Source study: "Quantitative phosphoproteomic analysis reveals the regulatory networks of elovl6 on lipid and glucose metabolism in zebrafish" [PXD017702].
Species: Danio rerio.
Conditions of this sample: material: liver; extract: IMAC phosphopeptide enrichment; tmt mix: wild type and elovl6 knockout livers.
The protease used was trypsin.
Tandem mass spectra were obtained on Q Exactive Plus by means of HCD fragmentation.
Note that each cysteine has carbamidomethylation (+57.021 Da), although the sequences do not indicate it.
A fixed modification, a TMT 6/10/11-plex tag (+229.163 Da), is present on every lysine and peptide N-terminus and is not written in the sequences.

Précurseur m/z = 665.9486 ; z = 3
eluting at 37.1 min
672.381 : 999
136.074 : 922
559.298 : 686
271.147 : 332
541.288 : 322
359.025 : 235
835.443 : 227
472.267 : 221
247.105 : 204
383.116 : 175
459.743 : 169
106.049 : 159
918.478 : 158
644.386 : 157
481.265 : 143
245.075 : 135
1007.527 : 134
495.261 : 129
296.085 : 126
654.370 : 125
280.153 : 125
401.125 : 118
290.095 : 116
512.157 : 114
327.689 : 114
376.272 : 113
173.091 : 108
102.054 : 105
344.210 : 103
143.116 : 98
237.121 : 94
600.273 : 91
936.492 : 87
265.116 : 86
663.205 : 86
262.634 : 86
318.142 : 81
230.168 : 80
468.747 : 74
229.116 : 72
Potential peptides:
1. NQSIYTAVEDEES(ph)DS [favoured, 75%]
2. NQSIYTAVEDEESDS(ph) [outside chance, 20%]
The site of the modification is ambiguous.
Source protein: Lariat debranching enzyme (dbr1, Q7T3E4)
Observed mass: 1994.824 Da
Annotation for the leading candidate:
mz,ion
106.049,y1
344.210,b1
472.267,b2
559.298,b3
672.381,b4
835.443,b5
936.492,b6
1007.527,b7
290.095,y3-H3PO4
663.205,y6-H3PO4
541.288,b3-H2O
654.370,b4-H2O
918.478,b6-H2O
644.386,a4
173.091,int. TA
229.116,int. VE
237.121,int. YT-CO
245.075,int. ED
247.105,int. YT-H2O
265.116,int. YT
102.054,Imm-E
136.074,Imm-Y
230.168,whole tag